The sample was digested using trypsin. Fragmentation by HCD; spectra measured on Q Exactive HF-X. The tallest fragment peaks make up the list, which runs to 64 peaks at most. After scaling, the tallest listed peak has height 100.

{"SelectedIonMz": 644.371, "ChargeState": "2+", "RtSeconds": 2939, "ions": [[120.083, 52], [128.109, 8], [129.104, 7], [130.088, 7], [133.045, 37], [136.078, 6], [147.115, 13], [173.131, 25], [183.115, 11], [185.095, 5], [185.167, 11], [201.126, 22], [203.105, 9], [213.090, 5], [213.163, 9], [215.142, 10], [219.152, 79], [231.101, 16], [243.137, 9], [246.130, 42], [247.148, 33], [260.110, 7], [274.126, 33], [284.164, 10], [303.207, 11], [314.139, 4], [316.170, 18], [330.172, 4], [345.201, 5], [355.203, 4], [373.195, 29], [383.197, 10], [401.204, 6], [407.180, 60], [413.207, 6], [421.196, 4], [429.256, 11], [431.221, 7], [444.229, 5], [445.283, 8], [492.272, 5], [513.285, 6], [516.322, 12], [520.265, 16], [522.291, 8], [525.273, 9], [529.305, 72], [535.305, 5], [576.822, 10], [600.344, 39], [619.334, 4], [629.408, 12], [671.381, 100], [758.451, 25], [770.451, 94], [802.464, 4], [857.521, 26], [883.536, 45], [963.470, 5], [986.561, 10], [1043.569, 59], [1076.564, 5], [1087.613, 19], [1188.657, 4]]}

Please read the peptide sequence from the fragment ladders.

The precursor's neutral mass is 1286.727 Da, given m/z 644.371 and charge 2+.

Start at 19.018 (water plus a proton) and follow the y series from the C-terminus:
y1 147.115: +128.097 = K
y? 445.283: +298.168 = a stretch of undetermined residues
y? 516.322: +71.039 = A
y? 629.408: +113.086 = L/I
y? 758.451: +129.043 = E
y? 857.521: +99.070 = V
y? 986.561: +129.040 = E
y? 1087.613: +101.052 = T
y? 1188.657: +101.044 = T
End of the y ladder to MH+: 99.08 = V

From the N-terminus, the b series, with one proton (1.007) as its origin:
b2 201.126: +200.119 = possibly L/I + S, or T + V (order not shown)
b4 431.221: +230.095 = possibly E + T, or M + V (order not shown)

Combined: VTTEVELA[gap 298.168]K. These steps give only the mass of each gap. Any L could be I.

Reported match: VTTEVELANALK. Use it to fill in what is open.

Gap 298.168 -> NAL (298.164)
Its calculated mass is 1286.708 Da, and the precursor gives 1286.727.

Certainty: 0.99
Explained peaks:
857.521  y8+
173.131  a2+
758.451  y7+
201.126  b2+
1087.613  y10+
147.115  y1+
629.408  y6+
516.322  y5+
183.115  b2-H2O+
986.561  y9+
284.164  b3-H2O+
445.283  y4+
129.104  y1-H2O+
431.221  b4+
130.088  y1-NH3+
413.207  b4-H2O+
535.305  y10-H2O++
1188.657  y11+
Likely interfering peptide: FVC[Carbamidomethyl]LVAAPEGVK, 2+, precursor 645.36. Ions: b2+ 247.148, y3+ 303.207, b3+ 407.180, b4+ 520.265, y5+ 529.305, y6+ 600.344, b5+ 619.334, y7+ 671.381, y8+ 770.451, y9+ 883.536, y10+ 1043.569